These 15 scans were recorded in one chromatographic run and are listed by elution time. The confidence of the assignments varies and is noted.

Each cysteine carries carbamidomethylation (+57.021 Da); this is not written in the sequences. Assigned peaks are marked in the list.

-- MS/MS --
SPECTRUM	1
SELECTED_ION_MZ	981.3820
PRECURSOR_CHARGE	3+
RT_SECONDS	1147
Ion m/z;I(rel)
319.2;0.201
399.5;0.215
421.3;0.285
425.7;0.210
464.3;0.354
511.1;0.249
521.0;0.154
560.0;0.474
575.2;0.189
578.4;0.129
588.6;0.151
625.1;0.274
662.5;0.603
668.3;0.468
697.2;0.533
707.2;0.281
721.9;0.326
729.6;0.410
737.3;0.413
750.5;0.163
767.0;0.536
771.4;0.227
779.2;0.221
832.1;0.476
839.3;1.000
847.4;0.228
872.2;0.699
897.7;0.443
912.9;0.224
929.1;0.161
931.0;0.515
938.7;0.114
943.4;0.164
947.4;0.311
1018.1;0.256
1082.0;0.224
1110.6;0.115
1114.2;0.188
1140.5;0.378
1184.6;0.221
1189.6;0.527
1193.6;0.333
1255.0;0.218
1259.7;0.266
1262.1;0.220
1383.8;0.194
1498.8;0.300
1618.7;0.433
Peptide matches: unassigned

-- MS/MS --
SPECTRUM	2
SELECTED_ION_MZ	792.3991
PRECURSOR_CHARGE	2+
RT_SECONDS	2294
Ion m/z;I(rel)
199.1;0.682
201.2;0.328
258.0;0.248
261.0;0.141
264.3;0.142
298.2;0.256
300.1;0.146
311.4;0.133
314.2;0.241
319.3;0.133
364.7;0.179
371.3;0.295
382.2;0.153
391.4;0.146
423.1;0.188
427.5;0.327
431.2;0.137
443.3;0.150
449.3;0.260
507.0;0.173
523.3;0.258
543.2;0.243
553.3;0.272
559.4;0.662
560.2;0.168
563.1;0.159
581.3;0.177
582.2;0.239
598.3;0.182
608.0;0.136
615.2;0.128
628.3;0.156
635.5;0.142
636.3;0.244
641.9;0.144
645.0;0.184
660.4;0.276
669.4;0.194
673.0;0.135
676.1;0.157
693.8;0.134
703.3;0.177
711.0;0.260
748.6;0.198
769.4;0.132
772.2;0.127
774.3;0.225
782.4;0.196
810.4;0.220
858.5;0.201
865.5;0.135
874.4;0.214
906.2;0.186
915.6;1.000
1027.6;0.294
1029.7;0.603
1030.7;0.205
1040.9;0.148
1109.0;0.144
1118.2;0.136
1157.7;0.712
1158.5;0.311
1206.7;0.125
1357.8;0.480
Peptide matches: no reliable match

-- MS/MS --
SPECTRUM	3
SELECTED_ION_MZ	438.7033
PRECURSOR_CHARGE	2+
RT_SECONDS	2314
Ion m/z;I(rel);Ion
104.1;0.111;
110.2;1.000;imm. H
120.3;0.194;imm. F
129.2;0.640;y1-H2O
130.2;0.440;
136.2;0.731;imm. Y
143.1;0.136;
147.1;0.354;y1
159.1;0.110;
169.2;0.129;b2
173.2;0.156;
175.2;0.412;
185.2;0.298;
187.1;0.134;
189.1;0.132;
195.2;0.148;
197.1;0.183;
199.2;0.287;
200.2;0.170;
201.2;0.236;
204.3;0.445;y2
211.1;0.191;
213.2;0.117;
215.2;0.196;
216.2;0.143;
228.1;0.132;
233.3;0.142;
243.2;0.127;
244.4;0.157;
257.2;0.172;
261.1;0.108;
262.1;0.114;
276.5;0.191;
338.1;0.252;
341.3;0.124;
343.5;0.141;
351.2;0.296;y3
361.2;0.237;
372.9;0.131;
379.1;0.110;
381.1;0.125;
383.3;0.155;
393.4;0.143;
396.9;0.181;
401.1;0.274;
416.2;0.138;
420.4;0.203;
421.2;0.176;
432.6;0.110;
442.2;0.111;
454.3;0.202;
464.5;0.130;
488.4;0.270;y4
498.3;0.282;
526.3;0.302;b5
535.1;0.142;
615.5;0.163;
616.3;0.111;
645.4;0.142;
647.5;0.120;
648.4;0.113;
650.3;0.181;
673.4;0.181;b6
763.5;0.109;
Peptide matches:
#1 (pyro)-QGGYHFGK (prob. 0.75)
#2 something else (prob. 0.25)

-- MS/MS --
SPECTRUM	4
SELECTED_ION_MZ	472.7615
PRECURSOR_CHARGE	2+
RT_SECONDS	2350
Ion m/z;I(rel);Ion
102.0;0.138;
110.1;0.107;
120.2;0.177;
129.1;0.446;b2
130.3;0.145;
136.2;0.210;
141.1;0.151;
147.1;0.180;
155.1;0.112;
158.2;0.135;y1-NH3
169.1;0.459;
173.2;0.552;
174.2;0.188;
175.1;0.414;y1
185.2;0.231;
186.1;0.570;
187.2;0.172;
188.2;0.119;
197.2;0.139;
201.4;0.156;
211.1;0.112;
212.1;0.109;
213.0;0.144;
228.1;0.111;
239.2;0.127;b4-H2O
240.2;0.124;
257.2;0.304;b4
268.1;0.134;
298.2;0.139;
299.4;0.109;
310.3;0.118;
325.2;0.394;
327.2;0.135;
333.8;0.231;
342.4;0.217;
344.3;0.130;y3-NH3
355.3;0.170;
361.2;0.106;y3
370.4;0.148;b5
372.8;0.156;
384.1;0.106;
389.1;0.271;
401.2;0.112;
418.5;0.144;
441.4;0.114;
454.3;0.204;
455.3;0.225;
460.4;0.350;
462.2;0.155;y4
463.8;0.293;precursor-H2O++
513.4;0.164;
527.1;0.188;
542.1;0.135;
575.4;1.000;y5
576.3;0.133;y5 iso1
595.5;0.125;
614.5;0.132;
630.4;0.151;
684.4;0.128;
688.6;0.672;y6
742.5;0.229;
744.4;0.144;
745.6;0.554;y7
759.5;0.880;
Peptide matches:
#1 AGAGLLTGER (prob. 0.95)

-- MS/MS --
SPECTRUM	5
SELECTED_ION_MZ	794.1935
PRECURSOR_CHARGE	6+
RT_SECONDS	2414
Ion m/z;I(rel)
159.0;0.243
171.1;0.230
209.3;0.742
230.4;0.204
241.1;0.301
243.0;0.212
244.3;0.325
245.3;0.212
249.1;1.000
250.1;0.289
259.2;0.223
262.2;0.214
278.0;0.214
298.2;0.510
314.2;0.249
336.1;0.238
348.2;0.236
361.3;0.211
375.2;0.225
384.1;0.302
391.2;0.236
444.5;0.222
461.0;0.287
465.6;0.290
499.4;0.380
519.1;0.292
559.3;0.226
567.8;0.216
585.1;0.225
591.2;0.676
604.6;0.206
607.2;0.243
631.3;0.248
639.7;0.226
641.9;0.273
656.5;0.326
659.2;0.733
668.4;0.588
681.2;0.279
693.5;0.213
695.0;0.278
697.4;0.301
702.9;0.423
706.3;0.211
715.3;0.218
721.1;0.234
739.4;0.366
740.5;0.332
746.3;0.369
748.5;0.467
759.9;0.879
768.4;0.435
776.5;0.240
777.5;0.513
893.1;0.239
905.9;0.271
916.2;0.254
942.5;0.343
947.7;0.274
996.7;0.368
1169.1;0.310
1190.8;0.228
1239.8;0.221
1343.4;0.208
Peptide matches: not identified

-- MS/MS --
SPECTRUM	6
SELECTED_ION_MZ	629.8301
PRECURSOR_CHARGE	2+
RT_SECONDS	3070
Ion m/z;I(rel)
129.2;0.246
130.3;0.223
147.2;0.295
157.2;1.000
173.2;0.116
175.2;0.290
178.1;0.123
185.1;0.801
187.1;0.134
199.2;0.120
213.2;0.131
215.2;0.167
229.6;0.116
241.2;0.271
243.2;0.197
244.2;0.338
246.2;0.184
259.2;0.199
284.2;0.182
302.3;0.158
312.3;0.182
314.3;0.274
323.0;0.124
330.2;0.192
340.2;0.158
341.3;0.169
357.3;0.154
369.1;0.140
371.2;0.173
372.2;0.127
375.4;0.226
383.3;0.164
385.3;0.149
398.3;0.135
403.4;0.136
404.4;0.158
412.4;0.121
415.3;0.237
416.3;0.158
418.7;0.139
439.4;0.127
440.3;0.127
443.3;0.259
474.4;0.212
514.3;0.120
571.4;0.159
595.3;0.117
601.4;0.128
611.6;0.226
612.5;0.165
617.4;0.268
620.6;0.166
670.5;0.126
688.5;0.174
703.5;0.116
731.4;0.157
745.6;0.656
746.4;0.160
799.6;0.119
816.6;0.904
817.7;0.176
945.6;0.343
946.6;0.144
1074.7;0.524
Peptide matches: none found

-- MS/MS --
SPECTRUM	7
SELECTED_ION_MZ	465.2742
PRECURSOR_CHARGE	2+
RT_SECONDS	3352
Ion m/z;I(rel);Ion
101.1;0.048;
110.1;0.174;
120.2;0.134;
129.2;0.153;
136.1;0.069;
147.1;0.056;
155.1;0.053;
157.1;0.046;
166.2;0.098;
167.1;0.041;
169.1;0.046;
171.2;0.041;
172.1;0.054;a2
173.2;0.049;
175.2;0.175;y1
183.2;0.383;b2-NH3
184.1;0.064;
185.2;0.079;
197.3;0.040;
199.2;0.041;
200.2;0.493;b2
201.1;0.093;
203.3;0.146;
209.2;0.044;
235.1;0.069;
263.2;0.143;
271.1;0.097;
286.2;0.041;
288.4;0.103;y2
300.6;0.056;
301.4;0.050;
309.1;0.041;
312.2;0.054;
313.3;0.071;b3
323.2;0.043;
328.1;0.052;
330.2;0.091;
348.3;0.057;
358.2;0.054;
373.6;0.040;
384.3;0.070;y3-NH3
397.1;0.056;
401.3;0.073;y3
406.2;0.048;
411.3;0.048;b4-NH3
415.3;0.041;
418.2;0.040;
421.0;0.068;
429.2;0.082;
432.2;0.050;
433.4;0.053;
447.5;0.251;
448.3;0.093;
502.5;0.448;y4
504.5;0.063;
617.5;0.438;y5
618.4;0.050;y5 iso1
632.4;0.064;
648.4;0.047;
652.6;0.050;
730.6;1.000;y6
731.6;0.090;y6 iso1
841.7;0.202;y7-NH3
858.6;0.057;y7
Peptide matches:
#1 AQLDTLIR (prob. 0.99)

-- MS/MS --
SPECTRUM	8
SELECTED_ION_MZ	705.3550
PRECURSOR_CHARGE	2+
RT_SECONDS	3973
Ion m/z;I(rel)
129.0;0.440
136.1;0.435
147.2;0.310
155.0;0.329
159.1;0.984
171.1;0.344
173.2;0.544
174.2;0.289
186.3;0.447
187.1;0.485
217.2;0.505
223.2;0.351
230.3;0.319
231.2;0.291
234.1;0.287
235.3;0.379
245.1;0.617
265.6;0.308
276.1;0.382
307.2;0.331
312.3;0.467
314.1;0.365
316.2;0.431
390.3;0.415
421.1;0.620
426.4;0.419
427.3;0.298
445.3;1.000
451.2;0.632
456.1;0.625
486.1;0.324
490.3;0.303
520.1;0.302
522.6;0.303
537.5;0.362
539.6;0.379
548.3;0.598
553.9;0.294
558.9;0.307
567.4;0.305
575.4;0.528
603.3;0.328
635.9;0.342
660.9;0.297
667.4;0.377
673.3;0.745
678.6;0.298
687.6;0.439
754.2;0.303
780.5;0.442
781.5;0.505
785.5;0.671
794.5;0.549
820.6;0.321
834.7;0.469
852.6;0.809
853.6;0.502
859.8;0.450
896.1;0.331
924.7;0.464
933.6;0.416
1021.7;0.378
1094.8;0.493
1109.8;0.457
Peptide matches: unknown

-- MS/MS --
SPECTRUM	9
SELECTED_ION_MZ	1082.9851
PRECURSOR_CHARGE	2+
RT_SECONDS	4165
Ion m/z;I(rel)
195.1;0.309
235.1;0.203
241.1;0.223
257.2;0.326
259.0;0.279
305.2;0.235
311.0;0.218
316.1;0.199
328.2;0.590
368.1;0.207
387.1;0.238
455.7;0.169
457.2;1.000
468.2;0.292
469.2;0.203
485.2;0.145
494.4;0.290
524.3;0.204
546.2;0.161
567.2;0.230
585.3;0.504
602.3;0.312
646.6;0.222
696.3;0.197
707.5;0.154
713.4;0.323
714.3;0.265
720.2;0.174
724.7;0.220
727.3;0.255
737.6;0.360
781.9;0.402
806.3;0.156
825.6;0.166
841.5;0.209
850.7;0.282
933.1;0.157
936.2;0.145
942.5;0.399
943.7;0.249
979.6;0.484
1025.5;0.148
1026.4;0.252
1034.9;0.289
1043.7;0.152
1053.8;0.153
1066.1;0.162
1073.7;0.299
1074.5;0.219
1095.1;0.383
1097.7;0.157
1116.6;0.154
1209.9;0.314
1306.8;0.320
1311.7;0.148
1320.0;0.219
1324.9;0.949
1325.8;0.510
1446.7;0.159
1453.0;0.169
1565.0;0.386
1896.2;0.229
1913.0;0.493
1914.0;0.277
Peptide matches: no reliable match

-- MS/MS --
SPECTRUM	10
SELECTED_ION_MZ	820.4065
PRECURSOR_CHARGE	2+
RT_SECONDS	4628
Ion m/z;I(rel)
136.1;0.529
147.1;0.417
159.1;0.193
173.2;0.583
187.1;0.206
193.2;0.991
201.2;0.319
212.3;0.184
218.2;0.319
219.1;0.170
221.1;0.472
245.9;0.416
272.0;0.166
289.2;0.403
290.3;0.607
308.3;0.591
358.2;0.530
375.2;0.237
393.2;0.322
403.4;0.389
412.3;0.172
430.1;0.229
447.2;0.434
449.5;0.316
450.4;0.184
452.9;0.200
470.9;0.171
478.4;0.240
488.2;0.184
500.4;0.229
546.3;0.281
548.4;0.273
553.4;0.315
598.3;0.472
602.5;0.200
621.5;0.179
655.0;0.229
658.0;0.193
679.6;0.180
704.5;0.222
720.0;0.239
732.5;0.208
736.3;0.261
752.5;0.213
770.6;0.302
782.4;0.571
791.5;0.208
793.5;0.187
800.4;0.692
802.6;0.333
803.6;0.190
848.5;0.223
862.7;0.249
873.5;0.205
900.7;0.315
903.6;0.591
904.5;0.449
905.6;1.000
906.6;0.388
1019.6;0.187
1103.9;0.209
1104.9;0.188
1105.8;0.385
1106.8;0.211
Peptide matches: no peptide assigned

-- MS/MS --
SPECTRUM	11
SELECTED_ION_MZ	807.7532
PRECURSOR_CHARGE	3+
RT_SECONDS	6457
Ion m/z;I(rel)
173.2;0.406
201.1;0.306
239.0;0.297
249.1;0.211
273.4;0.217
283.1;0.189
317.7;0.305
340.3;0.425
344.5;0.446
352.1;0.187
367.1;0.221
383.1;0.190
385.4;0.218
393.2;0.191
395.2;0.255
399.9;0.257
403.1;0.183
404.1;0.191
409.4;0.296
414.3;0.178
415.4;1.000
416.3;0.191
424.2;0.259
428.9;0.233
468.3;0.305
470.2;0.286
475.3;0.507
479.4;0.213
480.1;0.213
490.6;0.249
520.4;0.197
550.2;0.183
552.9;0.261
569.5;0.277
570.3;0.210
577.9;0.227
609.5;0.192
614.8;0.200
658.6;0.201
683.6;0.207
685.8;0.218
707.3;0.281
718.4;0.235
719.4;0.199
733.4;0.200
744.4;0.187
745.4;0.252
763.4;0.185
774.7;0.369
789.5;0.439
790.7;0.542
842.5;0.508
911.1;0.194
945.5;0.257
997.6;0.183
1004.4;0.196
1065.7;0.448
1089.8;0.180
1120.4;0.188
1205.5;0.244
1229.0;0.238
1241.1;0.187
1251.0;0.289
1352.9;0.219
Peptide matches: no confident match

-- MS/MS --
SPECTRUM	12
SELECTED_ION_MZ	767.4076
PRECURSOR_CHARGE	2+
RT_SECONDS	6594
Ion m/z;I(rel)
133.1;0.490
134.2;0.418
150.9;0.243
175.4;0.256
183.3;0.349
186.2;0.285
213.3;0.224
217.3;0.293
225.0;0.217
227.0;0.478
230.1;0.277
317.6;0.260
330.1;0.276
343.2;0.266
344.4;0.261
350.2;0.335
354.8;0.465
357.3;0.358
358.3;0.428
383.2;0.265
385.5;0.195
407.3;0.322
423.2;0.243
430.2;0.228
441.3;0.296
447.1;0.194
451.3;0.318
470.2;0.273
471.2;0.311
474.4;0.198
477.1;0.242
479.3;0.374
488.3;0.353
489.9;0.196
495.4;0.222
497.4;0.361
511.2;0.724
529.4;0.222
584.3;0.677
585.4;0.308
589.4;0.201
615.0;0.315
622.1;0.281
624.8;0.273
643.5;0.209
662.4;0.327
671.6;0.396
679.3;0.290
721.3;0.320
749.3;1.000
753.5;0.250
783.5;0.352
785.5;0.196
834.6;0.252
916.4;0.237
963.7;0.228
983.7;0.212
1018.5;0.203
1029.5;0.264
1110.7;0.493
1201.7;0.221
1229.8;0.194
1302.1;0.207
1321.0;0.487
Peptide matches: unassigned

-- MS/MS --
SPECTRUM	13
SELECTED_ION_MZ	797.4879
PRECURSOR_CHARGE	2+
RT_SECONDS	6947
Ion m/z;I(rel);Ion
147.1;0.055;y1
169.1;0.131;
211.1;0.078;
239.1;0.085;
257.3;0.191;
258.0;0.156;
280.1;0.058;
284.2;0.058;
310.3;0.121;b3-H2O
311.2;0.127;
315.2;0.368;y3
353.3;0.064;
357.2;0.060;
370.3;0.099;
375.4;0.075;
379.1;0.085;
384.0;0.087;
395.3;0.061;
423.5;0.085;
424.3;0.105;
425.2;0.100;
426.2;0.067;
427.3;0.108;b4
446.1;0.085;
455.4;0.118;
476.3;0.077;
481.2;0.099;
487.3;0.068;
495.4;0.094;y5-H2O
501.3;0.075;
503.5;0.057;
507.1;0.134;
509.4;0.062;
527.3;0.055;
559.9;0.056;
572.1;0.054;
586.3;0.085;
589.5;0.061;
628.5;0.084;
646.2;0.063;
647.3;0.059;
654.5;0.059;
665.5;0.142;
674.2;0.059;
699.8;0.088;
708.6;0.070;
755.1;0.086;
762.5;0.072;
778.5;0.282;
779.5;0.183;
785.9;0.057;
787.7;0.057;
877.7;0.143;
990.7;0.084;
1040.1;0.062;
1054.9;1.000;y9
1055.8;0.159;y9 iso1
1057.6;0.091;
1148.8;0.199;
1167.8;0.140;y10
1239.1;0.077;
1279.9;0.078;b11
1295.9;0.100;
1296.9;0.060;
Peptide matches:
#1 TLIVLEKQRPTPAK (prob. 0.25)
#2 something else (prob. 0.75)

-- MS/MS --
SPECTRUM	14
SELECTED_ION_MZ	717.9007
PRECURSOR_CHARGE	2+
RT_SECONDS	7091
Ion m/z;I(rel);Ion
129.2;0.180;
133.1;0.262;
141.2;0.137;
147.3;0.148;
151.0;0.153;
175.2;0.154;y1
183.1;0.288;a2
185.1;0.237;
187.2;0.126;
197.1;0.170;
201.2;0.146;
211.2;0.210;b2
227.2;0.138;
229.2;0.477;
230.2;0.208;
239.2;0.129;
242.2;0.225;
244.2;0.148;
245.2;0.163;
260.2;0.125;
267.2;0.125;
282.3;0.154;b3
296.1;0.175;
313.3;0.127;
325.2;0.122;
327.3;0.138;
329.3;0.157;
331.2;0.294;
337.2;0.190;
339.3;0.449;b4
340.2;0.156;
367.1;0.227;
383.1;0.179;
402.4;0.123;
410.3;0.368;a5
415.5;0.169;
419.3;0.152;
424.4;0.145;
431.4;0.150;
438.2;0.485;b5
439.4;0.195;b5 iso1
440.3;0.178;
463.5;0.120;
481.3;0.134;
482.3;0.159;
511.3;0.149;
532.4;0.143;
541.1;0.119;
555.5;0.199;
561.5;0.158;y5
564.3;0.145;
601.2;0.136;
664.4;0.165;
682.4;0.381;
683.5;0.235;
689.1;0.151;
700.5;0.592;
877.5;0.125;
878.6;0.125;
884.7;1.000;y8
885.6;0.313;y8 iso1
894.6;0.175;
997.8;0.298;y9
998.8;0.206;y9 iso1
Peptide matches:
#1 (pyro)-QVAGVLPLLDAAER (prob. 0.50)
#2 something else (prob. 0.50)

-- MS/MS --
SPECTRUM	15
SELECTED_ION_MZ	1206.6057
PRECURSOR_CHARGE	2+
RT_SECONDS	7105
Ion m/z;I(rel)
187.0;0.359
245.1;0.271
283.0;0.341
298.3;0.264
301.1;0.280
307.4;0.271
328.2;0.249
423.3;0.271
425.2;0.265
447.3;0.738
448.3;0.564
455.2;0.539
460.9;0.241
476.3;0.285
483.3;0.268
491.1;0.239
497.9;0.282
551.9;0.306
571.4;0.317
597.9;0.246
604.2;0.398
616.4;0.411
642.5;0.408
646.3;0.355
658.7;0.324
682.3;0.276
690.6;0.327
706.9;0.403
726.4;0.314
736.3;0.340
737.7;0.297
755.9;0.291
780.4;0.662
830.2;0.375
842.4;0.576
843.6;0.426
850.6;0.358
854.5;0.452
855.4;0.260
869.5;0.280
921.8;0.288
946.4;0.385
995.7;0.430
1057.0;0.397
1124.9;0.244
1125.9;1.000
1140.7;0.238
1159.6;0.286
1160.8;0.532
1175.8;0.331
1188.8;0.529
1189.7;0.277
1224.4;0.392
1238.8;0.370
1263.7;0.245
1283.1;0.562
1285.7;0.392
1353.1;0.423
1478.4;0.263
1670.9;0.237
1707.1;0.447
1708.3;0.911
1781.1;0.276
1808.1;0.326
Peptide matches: unidentified

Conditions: The sample is from Deinococcus radiodurans R1 = ATCC 13939 = DSM 20539. Recorded for this sample: strain: R1 (ATCC 13939); material: whole-cell lysate; genotype: wild type; treatment: 8-oxoG-modified RNA bait; medium: TGY; time: harvested at OD600 0.8; extract: RNA affinity pull-down eluate. The protein sample was treated with trypsin for digestion. MS/MS fragmentation: HCD. Fragment masses are of low resolution, good to about 0.5 m/z.